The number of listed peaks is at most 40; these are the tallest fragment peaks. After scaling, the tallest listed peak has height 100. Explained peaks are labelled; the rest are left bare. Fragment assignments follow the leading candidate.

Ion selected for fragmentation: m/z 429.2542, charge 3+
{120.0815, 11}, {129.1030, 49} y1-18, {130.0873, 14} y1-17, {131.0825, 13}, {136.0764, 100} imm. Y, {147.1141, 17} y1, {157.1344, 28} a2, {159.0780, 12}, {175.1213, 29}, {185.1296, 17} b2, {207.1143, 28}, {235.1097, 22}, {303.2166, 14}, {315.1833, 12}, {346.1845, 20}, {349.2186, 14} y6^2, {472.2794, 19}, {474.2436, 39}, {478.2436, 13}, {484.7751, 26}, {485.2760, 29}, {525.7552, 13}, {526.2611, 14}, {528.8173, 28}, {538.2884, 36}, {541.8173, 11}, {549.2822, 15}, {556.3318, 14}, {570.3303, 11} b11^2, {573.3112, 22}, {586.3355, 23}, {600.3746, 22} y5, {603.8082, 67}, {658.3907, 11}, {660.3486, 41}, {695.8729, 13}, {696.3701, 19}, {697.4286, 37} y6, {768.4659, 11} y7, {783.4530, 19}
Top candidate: LAAYVAPPDLKK
Certainty: strong
Chemical formula: C61H100N14O16
Share of listed intensity explained: 34%
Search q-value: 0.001
Taxon: Acididesulfobacillus acetoxydans
Likely also present: LNKFPLVQNGR/3 at m/z 429.25, with y1 175.1213, y3 346.1845, y4 474.2436, y5 573.3112, y7 783.4530

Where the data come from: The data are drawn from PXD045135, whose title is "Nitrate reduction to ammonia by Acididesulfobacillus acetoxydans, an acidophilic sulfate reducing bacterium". Sampled organism(s): Acididesulfobacillus acetoxydans. Sample details: strain: DSM 29876; material: cells; medium: anoxic basal medium with glycerol and yeast extract; time: mid-exponential phase; treatment: nitrate as electron acceptor (20 mM nitrate). The protease here was trypsin. MS instrument: Orbitrap Exploris 480 | fragmentation: HCD.